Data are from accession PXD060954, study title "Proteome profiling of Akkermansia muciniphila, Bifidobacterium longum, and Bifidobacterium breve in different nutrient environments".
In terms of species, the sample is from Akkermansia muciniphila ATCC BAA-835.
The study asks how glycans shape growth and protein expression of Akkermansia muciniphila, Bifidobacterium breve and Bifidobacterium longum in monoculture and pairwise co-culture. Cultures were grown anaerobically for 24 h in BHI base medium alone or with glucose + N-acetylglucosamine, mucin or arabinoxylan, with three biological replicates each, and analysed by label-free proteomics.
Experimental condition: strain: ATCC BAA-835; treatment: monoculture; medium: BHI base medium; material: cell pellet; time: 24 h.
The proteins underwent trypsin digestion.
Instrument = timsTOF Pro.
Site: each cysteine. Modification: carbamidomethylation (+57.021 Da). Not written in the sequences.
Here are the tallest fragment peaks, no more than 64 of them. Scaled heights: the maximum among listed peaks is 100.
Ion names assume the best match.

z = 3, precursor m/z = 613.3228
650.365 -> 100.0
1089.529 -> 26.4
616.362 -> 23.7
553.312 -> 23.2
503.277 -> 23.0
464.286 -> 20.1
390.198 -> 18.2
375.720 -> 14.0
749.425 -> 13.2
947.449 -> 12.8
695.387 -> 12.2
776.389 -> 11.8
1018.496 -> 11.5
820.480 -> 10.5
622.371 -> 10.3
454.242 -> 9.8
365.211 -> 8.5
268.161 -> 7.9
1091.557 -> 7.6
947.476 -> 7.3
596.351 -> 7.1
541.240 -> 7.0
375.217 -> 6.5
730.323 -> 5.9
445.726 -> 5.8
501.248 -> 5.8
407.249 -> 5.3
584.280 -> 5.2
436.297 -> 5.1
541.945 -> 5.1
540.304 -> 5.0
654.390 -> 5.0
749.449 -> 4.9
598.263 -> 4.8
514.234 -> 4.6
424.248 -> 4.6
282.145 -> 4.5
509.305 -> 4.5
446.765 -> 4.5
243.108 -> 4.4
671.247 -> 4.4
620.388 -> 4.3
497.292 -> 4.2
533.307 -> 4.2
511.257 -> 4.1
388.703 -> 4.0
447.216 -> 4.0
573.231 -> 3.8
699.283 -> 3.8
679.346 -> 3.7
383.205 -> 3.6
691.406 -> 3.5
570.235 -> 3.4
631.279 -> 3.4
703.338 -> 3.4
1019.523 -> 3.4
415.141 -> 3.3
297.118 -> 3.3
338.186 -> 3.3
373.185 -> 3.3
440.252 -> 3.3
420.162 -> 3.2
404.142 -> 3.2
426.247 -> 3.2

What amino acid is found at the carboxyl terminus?
Lysine, i.e. K.

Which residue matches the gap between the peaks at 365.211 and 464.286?
Subtraction gives 99.075, which matches the residue mass of valine (V) (99.068).

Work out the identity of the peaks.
[(243.11, "internal AGN"), (365.21, "b4"), (388.70, "y7++"), (390.20, "y4"), (445.73, "y8++"), (454.24, "internal PAVW"), (464.29, "b5"), (501.25, "y10-NH3++"), (503.28, "y5"), (553.31, "internal PAVWV"), (616.36, "y6"), (622.37, "a6"), (650.37, "b6"), (749.43, "b7"), (776.39, "y7"), (820.48, "b8"), (947.45, "y9"), (1018.50, "y10"), (1089.53, "y11")]

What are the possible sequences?
PVPAVWVAAGNCLIGDAK, secure, 99%